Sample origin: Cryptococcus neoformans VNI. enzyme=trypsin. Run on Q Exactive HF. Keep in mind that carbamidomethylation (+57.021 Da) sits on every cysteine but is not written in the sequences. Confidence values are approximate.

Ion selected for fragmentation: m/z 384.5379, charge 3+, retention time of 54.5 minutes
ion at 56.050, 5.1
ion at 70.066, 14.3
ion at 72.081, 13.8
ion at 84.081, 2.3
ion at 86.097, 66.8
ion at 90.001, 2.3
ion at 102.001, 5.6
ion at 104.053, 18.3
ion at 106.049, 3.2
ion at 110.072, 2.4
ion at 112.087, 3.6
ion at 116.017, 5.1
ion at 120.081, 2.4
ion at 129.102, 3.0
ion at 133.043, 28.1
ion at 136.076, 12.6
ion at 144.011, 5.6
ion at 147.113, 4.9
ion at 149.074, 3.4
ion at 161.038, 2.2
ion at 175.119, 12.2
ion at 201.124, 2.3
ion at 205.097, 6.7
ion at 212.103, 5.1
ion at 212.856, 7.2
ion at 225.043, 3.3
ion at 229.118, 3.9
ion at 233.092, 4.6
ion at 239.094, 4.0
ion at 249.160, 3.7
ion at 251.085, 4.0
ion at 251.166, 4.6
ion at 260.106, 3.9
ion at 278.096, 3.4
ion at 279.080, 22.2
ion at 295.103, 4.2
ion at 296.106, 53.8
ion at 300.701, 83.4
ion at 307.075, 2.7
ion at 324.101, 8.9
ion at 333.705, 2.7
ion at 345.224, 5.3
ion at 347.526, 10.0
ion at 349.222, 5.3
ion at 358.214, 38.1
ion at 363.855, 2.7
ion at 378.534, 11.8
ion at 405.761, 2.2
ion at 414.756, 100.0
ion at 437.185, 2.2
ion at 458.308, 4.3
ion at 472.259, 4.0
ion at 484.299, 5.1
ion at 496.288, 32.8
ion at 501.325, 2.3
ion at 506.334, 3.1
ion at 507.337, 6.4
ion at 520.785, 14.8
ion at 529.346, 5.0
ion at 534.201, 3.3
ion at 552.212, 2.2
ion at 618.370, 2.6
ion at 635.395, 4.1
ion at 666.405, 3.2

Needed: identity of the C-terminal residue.
Arginine, R.

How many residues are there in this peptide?
9 residues long.

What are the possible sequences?
CYLDVGLRR
Est. probability: 99%

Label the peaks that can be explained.
72.081 → imm(V)
86.097 → imm(L/I)
112.087 → imm(R-NH3)
133.043 → a1+
136.076 → imm(Y)
175.119 → y1+
201.124 → int. LD-CO
229.118 → int. LD
251.166 → y4++
296.106 → a2+
300.701 → y5++
324.101 → b2+
358.214 → y6++
378.534 → precursor-H2O+++
414.756 → y7++
437.185 → b3+
484.299 → y4-NH3+
496.288 → y8++
501.325 → y4+
534.201 → b4-H2O+
552.212 → b4+
Probably co-isolated: LPNYHAIGIR [z=3] - y3+ 345.224, y4+ 458.308, y5+ 529.346, y6+ 666.405